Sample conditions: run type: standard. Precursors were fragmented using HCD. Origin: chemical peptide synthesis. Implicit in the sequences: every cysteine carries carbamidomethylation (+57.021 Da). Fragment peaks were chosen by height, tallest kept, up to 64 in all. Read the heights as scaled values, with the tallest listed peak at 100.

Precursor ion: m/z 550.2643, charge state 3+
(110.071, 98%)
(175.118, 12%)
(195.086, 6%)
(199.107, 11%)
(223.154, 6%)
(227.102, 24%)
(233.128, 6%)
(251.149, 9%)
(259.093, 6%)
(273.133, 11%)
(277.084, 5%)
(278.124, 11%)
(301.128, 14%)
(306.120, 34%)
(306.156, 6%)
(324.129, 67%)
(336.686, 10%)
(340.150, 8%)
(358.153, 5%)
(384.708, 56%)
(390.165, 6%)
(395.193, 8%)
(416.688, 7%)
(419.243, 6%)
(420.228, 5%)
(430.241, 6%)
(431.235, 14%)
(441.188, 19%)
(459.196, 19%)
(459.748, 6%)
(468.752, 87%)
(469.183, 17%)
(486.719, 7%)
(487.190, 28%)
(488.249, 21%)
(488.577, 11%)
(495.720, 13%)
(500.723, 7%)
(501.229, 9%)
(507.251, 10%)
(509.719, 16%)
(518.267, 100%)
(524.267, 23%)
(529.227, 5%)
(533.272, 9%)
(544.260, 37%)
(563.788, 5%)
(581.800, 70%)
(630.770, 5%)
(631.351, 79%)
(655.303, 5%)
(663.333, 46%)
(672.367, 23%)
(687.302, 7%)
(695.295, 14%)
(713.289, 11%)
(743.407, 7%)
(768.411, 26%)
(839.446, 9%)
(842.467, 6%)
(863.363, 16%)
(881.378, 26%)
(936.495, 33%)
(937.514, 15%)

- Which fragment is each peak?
  110.071 immonium H | 175.118 y1 | 195.086 internal GH | 199.107 internal PE-CO | 223.154 internal HL-CO | 227.102 internal PE | 251.149 internal HL | 273.133 internal HY-CO | 301.128 internal HY | 306.120 b3-H2O | 306.156 internal PAH | 324.129 b3 | 384.708 y7 2+ | 390.165 internal YPE | 395.193 internal PEPA | 420.228 y8 2+ | 431.235 y4 | 441.188 b8 2+ | 459.196 a4 | 459.748 y9-H2O 2+ | 468.752 y9 2+ | 469.183 b4-H2O | 487.190 b4 | 500.723 b9-H2O 2+ | 507.251 y14 3+ | 509.719 b9 2+ | 518.267 y5 | 524.267 y10-H2O 2+ | 533.272 y10 2+ | 544.260 prec-H2O 3+ | 581.800 y11 2+ | 631.351 y6 | 663.333 y12 2+ | 713.289 b6 | 768.411 y7 | 839.446 y8 | 863.363 b8-H2O | 881.378 b8 | 936.495 y9

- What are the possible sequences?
  EGHYPEPAHLSANAR (99%)